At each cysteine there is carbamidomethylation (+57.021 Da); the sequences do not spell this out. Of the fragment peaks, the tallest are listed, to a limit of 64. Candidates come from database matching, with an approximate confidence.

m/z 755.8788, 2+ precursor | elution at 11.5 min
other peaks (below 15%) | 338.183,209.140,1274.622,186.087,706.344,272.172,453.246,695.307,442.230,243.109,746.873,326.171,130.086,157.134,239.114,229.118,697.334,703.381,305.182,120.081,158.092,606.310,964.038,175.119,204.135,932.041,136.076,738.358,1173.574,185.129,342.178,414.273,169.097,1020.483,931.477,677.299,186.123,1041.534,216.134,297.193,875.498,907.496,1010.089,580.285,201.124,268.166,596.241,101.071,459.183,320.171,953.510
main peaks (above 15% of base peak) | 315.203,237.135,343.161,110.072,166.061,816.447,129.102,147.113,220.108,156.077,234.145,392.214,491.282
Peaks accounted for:
147.113,y1 +K
234.145,y2 +S
305.182,y3 +A
392.214,y4 +S
491.282,y5 +V
606.310,y6 +D
816.447,y8 +PL
931.477,y9 +D
1173.574,y11 +NQ
1274.622,y12 +T
706.344,y13++ +H
237.135,b2 +VH
338.183,b3 +T
580.285,b5 +NQ
695.307,b6 +D
1020.483,b9 +PLD
129.102,y1-H2O
130.086,y1-NH3
216.134,y2-H2O
697.334,y13-H2O++
320.171,b3-H2O
677.299,b6-H2O
209.140,a2
746.873,precursor-H2O++
201.124,int LD-CO
229.118,int LD
239.114,int HT
243.109,int NQ
326.171,int DPL
459.183,int TNQD
101.071,Imm-Q
110.072,Imm-H
What it could be:
* VHTNQDPLDVSASK: 99%
Theoretical neutral mass: 1509.7423 Da; Mass error: +0.5 ppm; Intensity explained: 52%; Bond coverage: 11 of 13; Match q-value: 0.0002; Order taken from the database: N4-Q5, P7-L8

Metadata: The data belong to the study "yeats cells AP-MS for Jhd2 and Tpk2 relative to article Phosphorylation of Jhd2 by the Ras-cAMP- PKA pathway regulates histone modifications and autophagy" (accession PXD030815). The sample comes from Saccharomyces cerevisiae. Recorded for this sample: material: affinity-purified protein complexes from cell lysate; medium: YPD rich medium; time: grown to OD600 1.0; extract: anti-FLAG or IgG bead affinity purification, on-bead trypsin digest. Enzyme: trypsin. Measured on Q Exactive HF (HCD).